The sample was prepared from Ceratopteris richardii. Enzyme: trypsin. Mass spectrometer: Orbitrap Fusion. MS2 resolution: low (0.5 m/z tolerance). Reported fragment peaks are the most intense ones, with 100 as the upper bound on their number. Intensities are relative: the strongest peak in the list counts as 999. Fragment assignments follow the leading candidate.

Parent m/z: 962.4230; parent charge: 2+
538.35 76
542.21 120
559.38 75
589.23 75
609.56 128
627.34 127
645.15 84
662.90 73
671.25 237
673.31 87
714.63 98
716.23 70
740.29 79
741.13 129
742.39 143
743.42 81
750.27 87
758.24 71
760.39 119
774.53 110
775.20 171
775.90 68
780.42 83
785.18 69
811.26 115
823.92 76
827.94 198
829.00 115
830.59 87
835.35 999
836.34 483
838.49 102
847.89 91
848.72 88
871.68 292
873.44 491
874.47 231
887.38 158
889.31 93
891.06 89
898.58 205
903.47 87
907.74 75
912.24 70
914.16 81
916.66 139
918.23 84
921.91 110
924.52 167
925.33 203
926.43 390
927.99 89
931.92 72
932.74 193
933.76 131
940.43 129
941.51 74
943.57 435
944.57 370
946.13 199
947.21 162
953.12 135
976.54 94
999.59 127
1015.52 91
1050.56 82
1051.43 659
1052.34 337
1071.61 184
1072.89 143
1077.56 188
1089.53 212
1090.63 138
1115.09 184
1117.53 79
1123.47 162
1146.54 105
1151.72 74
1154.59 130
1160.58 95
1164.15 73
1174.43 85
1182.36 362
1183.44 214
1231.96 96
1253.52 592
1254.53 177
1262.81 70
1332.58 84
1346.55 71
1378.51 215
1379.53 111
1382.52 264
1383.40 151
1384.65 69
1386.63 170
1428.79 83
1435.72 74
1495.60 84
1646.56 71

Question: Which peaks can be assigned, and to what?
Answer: y7+ at 835.35, y9+ at 1051.43, y11+ at 1253.52, b8+ at 873.44, y7+ M+1 at 836.34, y10+ at 1182.36, y9+ M+1 at 1052.34, y12+ at 1382.52, b6+ at 671.25, b8+ M+1 at 874.47, y10+ M+1 at 1183.44, b10+ at 1089.53, y11+ M+1 at 1254.53, b13+ at 1386.63, y12+ M+1 at 1383.40, b7+ at 742.39, b10+ M+1 at 1090.63, y11++ at 627.34, b5+ at 542.21, y13+ at 1495.60, b7+ M+1 at 743.42, y4+ at 538.35, b15+ at 1646.56

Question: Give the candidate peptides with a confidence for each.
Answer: VEEALEAMSEPEAMEMK
Confidence: 99%

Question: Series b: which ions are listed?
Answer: b5, b6, b7, b8, b10, b13 and b15.

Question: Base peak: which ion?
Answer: The ion observed at m/z 835.35 is y7+. It represents the last 7 residues (PEAMEMK), charge 1+.

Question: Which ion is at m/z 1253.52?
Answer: Ion y11+ is the peak at m/z 1253.52: the last 11 residues (AMSEPEAMEMK), charge 1+.

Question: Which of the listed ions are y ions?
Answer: y4, y7, y9, y10, y11, y12 and y13.